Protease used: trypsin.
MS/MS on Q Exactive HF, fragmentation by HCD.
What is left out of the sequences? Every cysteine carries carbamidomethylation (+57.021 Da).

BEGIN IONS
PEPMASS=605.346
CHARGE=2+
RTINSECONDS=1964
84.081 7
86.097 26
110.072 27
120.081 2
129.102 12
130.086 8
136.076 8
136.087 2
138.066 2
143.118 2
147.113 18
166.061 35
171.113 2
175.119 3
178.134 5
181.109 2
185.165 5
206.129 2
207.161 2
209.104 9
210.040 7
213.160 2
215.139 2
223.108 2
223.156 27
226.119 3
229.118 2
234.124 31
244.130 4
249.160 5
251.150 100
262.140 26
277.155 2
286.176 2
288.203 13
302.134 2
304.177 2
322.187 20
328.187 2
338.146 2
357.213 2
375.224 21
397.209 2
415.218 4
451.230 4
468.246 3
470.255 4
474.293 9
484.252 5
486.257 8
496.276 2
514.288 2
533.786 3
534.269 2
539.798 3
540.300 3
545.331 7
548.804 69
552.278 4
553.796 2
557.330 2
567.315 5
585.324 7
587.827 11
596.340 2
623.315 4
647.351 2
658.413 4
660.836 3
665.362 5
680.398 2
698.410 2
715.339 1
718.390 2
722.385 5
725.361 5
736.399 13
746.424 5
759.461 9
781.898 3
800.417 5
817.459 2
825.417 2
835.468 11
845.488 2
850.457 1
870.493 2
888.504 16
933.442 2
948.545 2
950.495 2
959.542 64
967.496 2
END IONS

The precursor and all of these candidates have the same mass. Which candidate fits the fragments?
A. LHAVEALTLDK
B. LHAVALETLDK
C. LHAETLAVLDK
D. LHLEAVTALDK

The answer is C.

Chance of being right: 99%
Fragment annotation: 147.113 is y1, 262.140 is y2, 375.224 is y3, 474.293 is y4, 545.331 is y5, 658.413 is y6, 759.461 is y7, 888.504 is y8, 959.542 is y9, 548.804 is y10²⁺, 251.150 is b2, 322.187 is b3, 451.230 is b4, 552.278 is b5, 665.362 is b6, 736.399 is b7, 835.468 is b8, 948.545 is b9, 129.102 is y1-H2O, 130.086 is y1-NH3, 244.130 is y2-H2O, 357.213 is y3-H2O, 870.493 is y8-H2O, 539.798 is y10-H2O²⁺, 304.177 is b3-H2O, 534.269 is b5-H2O, 647.351 is b6-H2O, 718.390 is b7-H2O, 817.459 is b8-H2O, 223.156 is a2, 596.340 is precursor-H2O²⁺, 143.118 is int AV-CO, 171.113 is int AV, 181.109 is int HA-CO, 185.165 is int VL-CO, 209.104 is int HA, 213.160 is int VL, 215.139 is int TL, 229.118 is int LD, 286.176 is int TLA, 302.134 is int AET, 328.187 is int VLD, 338.146 is int HAE, 415.218 is int AETL, 84.081 is immonium K-NH3, 86.097 is immonium L/I, 110.072 is immonium H, 540.300 is y10-H2O²⁺ 13C